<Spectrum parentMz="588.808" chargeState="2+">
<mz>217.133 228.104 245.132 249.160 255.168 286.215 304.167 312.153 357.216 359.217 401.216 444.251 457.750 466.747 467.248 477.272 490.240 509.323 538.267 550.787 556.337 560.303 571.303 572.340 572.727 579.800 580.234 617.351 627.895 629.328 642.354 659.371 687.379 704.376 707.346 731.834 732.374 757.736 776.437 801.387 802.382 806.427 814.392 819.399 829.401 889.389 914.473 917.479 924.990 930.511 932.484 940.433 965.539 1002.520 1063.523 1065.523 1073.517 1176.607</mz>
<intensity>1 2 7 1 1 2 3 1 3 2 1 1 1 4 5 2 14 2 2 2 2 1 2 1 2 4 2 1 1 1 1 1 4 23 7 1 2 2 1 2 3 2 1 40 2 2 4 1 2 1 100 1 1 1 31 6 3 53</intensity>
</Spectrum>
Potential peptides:
- LMLDK(+86.04)WER | fairly confident
Mods: hydroxyisobutyrylation on K5
Ions assigned: 217.13 = a2, 245.13 = b2, 304.17 = y2, 401.22 = internal K(+86.04)W, 466.75 = y6 2+, 490.24 = y3, 579.80 = precursor-H2O 2+, 629.33 = internal LDK(+86.04)W, 687.38 = b5, 704.38 = y4, 801.39 = y5-H2O, 802.38 = y5-NH3, 819.40 = y5, 914.47 = y6-H2O, 932.48 = y6, 1063.52 = y7, 1176.61 = precursor

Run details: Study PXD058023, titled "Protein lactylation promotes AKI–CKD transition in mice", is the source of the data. Species of origin: Mus musculus. Experimental condition: material: kidney. Protease used: trypsin. Instrument: timsTOF Pro. Fragment peaks have been charge-reduced to 1+ wherever their charge could be determined.